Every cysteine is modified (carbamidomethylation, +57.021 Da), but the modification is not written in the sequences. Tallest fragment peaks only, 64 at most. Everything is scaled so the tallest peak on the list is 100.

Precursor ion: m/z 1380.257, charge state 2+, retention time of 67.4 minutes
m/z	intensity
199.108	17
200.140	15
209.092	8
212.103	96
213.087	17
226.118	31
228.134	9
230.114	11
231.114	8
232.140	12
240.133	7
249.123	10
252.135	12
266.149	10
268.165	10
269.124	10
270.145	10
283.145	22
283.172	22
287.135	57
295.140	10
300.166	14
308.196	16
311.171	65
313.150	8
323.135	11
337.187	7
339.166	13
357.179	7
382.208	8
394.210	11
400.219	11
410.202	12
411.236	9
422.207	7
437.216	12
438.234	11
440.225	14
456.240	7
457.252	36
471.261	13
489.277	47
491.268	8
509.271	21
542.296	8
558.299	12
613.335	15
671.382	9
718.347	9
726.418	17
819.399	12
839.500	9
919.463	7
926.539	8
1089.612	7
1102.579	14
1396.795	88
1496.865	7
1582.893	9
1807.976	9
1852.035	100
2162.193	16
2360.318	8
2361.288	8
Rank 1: TANLPTPNVPATSVPPIYAALLTPQGR
Match probability: 90%
Elemental formula: C125H203N33O37
Calculated mass: 2758.5018 Da
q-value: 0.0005
Neutral mass: 2758.499 Da
Order taken from the database: T1-N3, P5-T6, P7-V9, P10-T12, S13-V14, P15-I17, A19-L21, P24-Q25, G26-R27
What each peak is:
232.14 y2 +GR
457.25 y4 +PQ
558.30 y5 +T
671.38 y6 +L
926.54 y9 +AAL
1089.61 y10 +Y
1396.80 y13 +PPI
1582.89 y15 +SV
1852.04 y18 +PAT
2162.19 y21 +PNV
287.14 b3 +TAN
400.22 b4 +L
440.23 y4-NH3
269.12 b3-H2O
382.21 b4-H2O
252.14 internal-PAT-H2O
268.17 internal-VPA
270.15 internal-PAT
295.14 internal-TPN-H2O
308.20 internal-PPI
311.17 internal-PNV
313.15 internal-TPN
357.18 internal-PATS
410.20 internal-PTPN
471.26 internal-PPIY
509.27 internal-PTPNV
542.30 internal-PPIYA
613.34 internal-PPIYAA

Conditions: The proteins underwent trypsin digestion. Fragmentation method: HCD.